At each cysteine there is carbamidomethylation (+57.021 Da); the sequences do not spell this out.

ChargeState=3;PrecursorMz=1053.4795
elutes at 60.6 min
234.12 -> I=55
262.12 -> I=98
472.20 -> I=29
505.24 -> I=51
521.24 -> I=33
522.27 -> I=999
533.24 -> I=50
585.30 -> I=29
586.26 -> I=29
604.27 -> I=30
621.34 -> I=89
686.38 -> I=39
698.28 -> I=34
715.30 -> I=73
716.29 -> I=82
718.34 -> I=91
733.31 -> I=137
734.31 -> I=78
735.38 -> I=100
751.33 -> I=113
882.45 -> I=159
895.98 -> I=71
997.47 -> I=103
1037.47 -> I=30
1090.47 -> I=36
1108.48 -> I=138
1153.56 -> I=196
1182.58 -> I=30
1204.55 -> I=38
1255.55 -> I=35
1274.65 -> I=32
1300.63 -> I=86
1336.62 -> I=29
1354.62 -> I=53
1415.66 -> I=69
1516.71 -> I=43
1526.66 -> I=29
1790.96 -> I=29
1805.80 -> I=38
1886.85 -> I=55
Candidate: NFTGTTEPGFTSIN(+0.98)SSTDFVGDFNVPSYR, 0.80; else other, 0.20
Measured neutral mass: 3157.417 Da
Assignments:
* 522.27 = y4
* 621.34 = y5 +V
* 735.38 = y6 +N
* 882.45 = y7 +F
* 997.47 = y8 +D
* 1153.56 = y10 +VG
* 1300.63 = y11 +F
* 1415.66 = y12 +D
* 1516.71 = y13 +T
* 1805.80 = y16 +N(+0.98)SS
* 1204.55 = y22(2+)
* 262.12 = b2 +NF
* 521.24 = b5 +TGT
* 751.33 = b7 +TE
* 505.24 = y4-NH3
* 1037.47 = y9-NH3
* 604.27 = b6-H2O
* 733.31 = b7-H2O
* 1336.62 = b13-NH3
* 234.12 = a2

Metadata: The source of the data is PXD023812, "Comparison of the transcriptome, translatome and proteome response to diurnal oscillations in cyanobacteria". The material is from Synechocystis sp. PCC 6803 substr. GT-I. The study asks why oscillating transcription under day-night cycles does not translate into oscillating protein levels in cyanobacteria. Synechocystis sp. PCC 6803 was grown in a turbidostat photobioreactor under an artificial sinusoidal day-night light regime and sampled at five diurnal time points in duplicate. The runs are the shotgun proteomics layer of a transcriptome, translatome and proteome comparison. Conditions of this sample: strain: PCC 6803 substrain GT-I; material: cells; medium: BG-11; setting: turbidostat photobioreactor, artificial day-night light regime, 7% CO2. Protease for the digest: trypsin. Setup: Q Exactive HF, HCD.